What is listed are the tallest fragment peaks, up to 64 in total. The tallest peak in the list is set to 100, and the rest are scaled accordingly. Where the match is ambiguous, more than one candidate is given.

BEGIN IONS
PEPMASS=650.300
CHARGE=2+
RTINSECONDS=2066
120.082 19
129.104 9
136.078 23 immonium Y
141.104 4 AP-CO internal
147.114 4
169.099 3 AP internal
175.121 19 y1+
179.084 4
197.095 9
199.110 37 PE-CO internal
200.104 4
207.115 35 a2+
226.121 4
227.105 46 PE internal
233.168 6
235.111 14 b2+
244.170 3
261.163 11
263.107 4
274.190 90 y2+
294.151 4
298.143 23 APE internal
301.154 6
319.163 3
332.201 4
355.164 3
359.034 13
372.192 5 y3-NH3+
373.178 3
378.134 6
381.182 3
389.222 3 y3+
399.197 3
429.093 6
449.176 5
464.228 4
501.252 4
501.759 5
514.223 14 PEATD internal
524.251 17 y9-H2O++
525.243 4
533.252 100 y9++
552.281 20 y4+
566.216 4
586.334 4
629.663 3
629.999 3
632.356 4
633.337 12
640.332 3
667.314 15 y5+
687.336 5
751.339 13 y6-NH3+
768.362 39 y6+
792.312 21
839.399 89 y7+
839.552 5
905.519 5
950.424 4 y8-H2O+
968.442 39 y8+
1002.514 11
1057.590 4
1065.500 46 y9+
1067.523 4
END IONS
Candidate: YAPEATDYDVR (almost certain)
Modifications: none | Formula: C57H82N14O21 | Monoisotopic mass: 1298.5779 Da | Intensity explained: 74% | Observed mass: 1298.585 Da

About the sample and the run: The material is from Homo sapiens. Fragmentation method: HCD.